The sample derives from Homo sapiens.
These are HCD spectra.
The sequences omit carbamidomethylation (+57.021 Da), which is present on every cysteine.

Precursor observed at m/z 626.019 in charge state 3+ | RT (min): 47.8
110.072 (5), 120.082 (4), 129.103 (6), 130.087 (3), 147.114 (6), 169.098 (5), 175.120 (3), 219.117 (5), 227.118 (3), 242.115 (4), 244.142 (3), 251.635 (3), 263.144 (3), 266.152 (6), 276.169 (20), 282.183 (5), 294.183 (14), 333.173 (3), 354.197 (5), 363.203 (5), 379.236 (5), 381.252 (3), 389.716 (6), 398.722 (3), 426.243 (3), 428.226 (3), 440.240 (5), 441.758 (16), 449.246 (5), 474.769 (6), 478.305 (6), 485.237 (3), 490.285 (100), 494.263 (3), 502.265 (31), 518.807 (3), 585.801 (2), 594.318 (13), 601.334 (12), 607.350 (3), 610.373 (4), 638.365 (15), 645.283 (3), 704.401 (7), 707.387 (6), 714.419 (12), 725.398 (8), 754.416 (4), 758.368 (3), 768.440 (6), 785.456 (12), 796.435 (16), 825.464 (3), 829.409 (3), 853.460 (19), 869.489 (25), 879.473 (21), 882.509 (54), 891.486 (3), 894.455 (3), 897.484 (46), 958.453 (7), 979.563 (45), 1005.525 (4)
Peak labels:
m/z 175.120: y1+
m/z 276.169: y2+
m/z 502.265: y4+
m/z 251.635: y4++
m/z 601.334: y5+
m/z 714.419: y6+
m/z 785.456: y7+
m/z 882.509: y8+
m/z 441.758: y8++
m/z 979.563: y9+
m/z 490.285: y9++
m/z 244.142: b2+
m/z 428.226: b4+
m/z 263.144: b5++
m/z 638.365: b6+
m/z 725.398: b7+
m/z 363.203: b7++
m/z 796.435: b8+
m/z 398.722: b8++
m/z 897.484: b9+
m/z 449.246: b9++
m/z 485.237: y4-NH3+
m/z 227.118: b2-NH3+
m/z 707.387: b7-H2O+
m/z 354.197: b7-H2O++
m/z 389.716: b8-H2O++
m/z 879.473: b9-H2O+
m/z 440.240: b9-H2O++
m/z 610.373: a6+
m/z 768.440: a8+
m/z 869.489: a9+
m/z 169.098: internal-PA
m/z 266.152: internal-PPA
m/z 282.183: internal-PAL
m/z 379.236: internal-PPAL
m/z 381.252: internal-PALV
m/z 478.305: internal-PPALV
m/z 607.350: internal-PALVPE
Top hit: SRPSPISATPPALVPETR, 99%
Monoisotopic mass: 1875.0214 Da | Bond coverage: 14 of 17 | Source protein: F-box only protein 42 (FBXO42, Q6P3S6) | Protein positions: 370-387 | Protein's organism: Homo sapiens | Residues the ladder does not order: S1-R2, P3-S4, P15-E16